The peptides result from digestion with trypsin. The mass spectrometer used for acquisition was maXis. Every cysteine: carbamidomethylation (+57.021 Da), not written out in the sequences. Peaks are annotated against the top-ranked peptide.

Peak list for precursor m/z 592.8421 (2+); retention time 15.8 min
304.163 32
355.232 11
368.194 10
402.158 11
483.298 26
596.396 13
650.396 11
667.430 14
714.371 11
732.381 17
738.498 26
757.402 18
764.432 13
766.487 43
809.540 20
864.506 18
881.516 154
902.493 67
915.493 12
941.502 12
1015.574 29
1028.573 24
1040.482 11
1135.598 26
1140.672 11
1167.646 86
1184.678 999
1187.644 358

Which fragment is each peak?
304.163  y2 +ER
915.493  y8
1028.573  y9 +L
483.298  b4
596.396  b5 +I
667.430  b6 +A
766.487  b7 +V
881.516  b8 +D
402.158  y3-NH3
650.396  b6-NH3
864.506  b8-NH3
738.498  a7
1184.678  prec

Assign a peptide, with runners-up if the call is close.
RLVNIAVDER [0.99]

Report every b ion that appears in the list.
b4, b5, b6, b7 and b8.

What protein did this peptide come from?
Cartilage acidic protein 1 (CRTAC1, Q9NQ79), residues 91 to 100.

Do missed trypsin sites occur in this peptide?
The chain stayed uncut after R1, which makes 1.